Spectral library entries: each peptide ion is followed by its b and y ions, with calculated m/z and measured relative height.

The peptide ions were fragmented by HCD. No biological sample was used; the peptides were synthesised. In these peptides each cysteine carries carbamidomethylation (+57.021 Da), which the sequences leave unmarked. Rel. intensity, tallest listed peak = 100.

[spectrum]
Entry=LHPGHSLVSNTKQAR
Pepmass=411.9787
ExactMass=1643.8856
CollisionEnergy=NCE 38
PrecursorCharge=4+
(175.119, 49) "y1"
(246.156, 23) "y2"
(251.150, 100) "b2"
(251.658, 6) "y4 2+"
(271.645, 6) "b5 2+"
(302.182, 7) "y5 2+"
(315.161, 10) "b6 2+"
(359.204, 9) "y6 2+"
(374.215, 92) "y3"
(402.720, 22) "y7 2+"
(414.230, 3) "y11 3+"
(433.237, 3) "y12 3+"
(452.254, 18) "y8 2+"
(502.310, 52) "y4"
(508.796, 4) "y9 2+"
(542.283, 4) "b5"
(552.312, 6) "y10 2+"
(629.315, 6) "b6"
(700.376, 10) "b13 2+"
(717.400, 20) "y6"
(804.432, 73) "y7"
(903.501, 26) "y8"
(1016.585, 11) "y9"
(1103.617, 9) "y10"

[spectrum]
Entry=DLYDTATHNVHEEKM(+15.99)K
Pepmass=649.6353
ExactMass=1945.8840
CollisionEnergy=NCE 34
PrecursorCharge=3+
(147.113, 40) "y1"
(229.118, 100) "b2"
(294.148, 63) "y2"
(392.182, 9) "b3"
(409.197, 6) "y6 2+"
(422.243, 26) "y3"
(515.753, 9) "y8 2+"
(551.286, 20) "y4"
(584.282, 34) "y9 2+"
(634.806, 43) "y10 2+"
(670.325, 34) "y11 2+"
(680.328, 40) "y5"
(720.849, 63) "y12 2+"
(778.362, 83) "y13 2+"
(817.387, 37) "y6"
(859.894, 83) "y14 2+"
(916.456, 11) "y7"
(1030.499, 29) "y8"
(1167.557, 17) "y9"
(1268.605, 6) "y10"

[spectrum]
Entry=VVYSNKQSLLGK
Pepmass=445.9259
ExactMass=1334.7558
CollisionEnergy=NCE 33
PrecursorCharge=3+
(147.113, 34) "y1"
(199.144, 34) "b2"
(204.134, 100) "y2"
(317.218, 36) "y3"
(387.248, 8) "y7 2+"
(430.302, 12) "y4"
(444.269, 13) "y8 2+"
(487.785, 36) "y9 2+"
(510.280, 2) "b9 2+"
(517.334, 29) "y5"
(569.317, 47) "y10 2+"
(618.851, 8) "y11 2+"
(645.393, 23) "y6"
(773.488, 17) "y7"
(887.531, 13) "y8"
(974.563, 19) "y9"
(1137.626, 1) "y10"

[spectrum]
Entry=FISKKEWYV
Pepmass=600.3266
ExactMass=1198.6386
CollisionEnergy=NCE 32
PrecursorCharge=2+
(118.086, 9) "y1"
(261.160, 40) "b2"
(281.150, 37) "y2"
(348.192, 5) "b3"
(426.734, 1) "y6 2+"
(460.255, 3) "b7 2+"
(467.229, 2) "y3"
(470.250, 16) "y7 2+"
(476.287, 2) "b4"
(526.792, 18) "y8 2+"
(541.787, 13) "b8 2+"
(604.382, 5) "b5"
(724.366, 20) "y5"
(733.424, 14) "b6"
(852.461, 11) "y6"
(919.504, 19) "b7"
(939.493, 100) "y7"
(1052.578, 7) "y8"
(1082.567, 5) "b8"

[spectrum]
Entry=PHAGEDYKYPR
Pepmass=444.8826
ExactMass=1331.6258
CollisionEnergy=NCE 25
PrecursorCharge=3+
(175.119, 3) "y1"
(218.121, 1) "y3 2+"
(235.119, 36) "b2"
(272.172, 12) "y2"
(282.169, 8) "y4 2+"
(306.156, 2) "b3"
(363.700, 100) "y5 2+"
(421.214, 6) "y6 2+"
(435.235, 49) "y3"
(485.735, 1) "y7 2+"
(492.220, 3) "b5"
(514.246, 11) "y8 2+"
(531.238, 1) "b9 2+"
(549.764, 69) "y9 2+"
(563.330, 12) "y4"
(607.247, 37) "b6"
(618.294, 34) "y10 2+"
(726.393, 3) "y5"
(770.310, 5) "b7"
(841.420, 1) "y6"
(1027.484, 2) "y8"

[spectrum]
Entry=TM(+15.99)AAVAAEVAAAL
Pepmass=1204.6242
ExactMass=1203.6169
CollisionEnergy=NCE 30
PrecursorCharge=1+
(249.090, 26) "b2"
(320.127, 50) "b3"
(391.165, 85) "b4"
(490.233, 58) "b5"
(561.270, 55) "b6"
(632.307, 61) "b7"
(761.350, 100) "b8"
(860.418, 61) "b9"
(931.455, 28) "b10"

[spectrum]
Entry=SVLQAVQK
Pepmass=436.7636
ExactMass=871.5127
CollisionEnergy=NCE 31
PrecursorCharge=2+
(147.113, 29) "y1"
(187.108, 93) "b2"
(275.171, 54) "y2"
(287.171, 6) "y5 2+"
(300.192, 7) "b3"
(343.713, 13) "y6 2+"
(374.240, 34) "y3"
(428.250, 9) "b4"
(445.277, 79) "y4"
(573.336, 41) "y5"
(686.420, 100) "y6"

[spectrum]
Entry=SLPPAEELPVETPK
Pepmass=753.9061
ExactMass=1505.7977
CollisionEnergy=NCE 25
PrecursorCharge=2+
(201.123, 1) "b2"
(244.166, 1) "y2"
(605.322, 1) "y11 2+"
(653.848, 100) "y12 2+"
(1209.636, 3) "y11"
(1306.689, 1) "y12"

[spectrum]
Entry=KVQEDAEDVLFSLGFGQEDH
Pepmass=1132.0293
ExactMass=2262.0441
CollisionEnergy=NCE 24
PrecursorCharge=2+
(156.077, 50) "y1"
(585.226, 50) "y5"
(600.299, 50) "b5"
(789.316, 100) "y7"
(902.400, 25) "y8"
(915.405, 25) "b8"
(989.432, 75) "y9"
(1014.474, 50) "b9"
(1127.558, 50) "b10"
(1136.501, 75) "y10"
(1249.585, 50) "y11"
(1274.626, 50) "b11"

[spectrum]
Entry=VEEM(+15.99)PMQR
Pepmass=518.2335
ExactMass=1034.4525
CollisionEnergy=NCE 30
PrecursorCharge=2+
(175.119, 7) "y1"
(229.118, 41) "b2"
(266.139, 10) "y4 2+"
(303.178, 7) "y2"
(339.657, 5) "y5 2+"
(358.161, 17) "b3"
(404.178, 4) "y6 2+"
(434.218, 3) "y3"
(505.196, 6) "b4"
(531.271, 100) "y4"
(678.306, 20) "y5"
(807.349, 52) "y6"
(936.391, 19) "y7"

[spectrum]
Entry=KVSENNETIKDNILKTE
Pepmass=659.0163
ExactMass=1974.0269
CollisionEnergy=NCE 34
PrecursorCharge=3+
(148.060, 72) "y1"
(228.171, 22) "b2"
(249.108, 100) "y2"
(377.203, 67) "y3"
(444.245, 6) "b4"
(480.772, 11) "y8 2+"
(490.287, 17) "y4"
(558.288, 6) "b5"
(629.817, 17) "b11 2+"
(672.331, 11) "b6"
(686.839, 28) "b12 2+"
(743.381, 11) "b13 2+"
(799.923, 11) "b14 2+"
(801.374, 17) "b7"
(832.441, 11) "y7"
(874.439, 17) "y15 2+"
(902.421, 17) "b8"
(923.973, 11) "y16 2+"
(960.536, 11) "y8"
(1015.505, 22) "b9"

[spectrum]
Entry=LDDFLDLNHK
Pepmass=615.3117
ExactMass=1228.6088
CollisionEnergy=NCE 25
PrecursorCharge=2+
(147.113, 8) "y1"
(229.118, 50) "b2"
(284.172, 17) "y2"
(344.145, 83) "b3"
(398.215, 25) "y3"
(443.743, 17) "y7 2+"
(491.214, 42) "b4"
(501.256, 100) "y8 2+"
(511.299, 42) "y4"
(558.770, 67) "y9 2+"
(604.298, 17) "b5"
(626.326, 100) "y5"
(719.325, 17) "b6"
(739.410, 83) "y6"
(886.478, 42) "y7"
(1001.505, 58) "y8"
(1116.532, 25) "y9"

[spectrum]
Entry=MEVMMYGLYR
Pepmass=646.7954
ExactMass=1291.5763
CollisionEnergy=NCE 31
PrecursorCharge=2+
(175.119, 9) "y1"
(261.090, 100) "b2"
(338.182, 6) "y2"
(360.159, 41) "b3"
(401.699, 2) "y6 2+"
(451.266, 2) "y3"
(491.199, 6) "b4"
(508.288, 26) "y4"
(671.351, 51) "y5"
(802.392, 63) "y6"
(933.432, 89) "y7"
(1032.500, 67) "y8"
(1161.543, 17) "y9"

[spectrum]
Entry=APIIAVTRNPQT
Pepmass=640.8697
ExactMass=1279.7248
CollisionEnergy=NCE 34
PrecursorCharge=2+
(169.097, 74) "b2"
(248.124, 2) "y2"
(282.181, 62) "b3"
(345.177, 16) "y3"
(395.265, 28) "b4"
(459.220, 4) "y4"
(466.302, 11) "b5"
(468.785, 3) "b9 2+"
(565.371, 2) "b6"
(615.321, 11) "y5"
(716.369, 33) "y6"
(815.437, 47) "y7"
(822.520, 5) "b8"
(886.474, 100) "y8"
(936.562, 11) "b9"
(999.558, 68) "y9"
(1112.642, 21) "y10"
(1209.695, 1) "y11"